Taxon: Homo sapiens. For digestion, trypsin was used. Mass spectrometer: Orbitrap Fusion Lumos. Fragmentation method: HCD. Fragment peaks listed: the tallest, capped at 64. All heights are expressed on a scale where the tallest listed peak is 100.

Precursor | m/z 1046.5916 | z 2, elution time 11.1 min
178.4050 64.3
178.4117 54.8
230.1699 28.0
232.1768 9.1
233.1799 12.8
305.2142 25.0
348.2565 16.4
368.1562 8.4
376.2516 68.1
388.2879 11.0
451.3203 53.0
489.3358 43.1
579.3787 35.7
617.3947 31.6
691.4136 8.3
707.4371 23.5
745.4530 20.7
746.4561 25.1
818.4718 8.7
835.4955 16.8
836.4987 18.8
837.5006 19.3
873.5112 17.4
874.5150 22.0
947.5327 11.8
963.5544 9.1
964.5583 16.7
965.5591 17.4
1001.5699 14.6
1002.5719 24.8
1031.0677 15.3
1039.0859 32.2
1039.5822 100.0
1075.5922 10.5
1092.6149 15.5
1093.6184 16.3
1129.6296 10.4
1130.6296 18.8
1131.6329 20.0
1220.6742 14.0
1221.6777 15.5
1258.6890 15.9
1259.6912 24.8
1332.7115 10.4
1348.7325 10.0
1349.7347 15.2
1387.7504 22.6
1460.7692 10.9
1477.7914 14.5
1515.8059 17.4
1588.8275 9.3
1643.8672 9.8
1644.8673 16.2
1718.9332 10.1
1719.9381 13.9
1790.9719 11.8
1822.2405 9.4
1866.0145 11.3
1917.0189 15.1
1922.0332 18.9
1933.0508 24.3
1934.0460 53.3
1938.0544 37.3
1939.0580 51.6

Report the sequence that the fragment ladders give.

Precursor (2+) at m/z 1046.5916: neutral mass 2091.169 Da.

Start at 19.018 (water plus a proton) and follow the y series from the C-terminus:
y1 451.3203: +432.3025 = K(+304.21)
y2 579.3787: +128.0584 = Q
y3 707.4371: +128.0584 = Q
y4 835.4955: +128.0584 = Q
y5 963.5544: +128.0589 = Q
Final y -> MH+: 1128.62 = a gap that this step does not resolve

b ions: N-terminus first, starting mass one proton (1.007):
b1 376.2516: +375.2443 = A with the terminal +304.21
b2 489.3358: +113.0842 = L/I
b3 617.3947: +128.0589 = Q
b4 745.4530: +128.0583 = Q
b5 873.5112: +128.0582 = Q
b6 1001.5699: +128.0587 = Q
b7 1129.6296: +128.0597 = Q

The matching peptide is [TMTpro]-ALQQQQQQQQQK[TMTpro]; 2091.168 Da is its calculated mass. Telling L from I takes more than these masses.

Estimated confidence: high, 99%
Peak labels:
- 451.3203: y1
- 579.3787: y2
- 707.4371: y3
- 835.4955: y4
- 963.5544: y5
- 376.2516: b1
- 489.3358: b2
- 617.3947: b3
- 745.4530: b4
- 873.5112: b5
- 1001.5699: b6
- 1129.6296: b7
- 818.4718: y4-NH3
- 348.2565: a1
- 305.2142: intact tag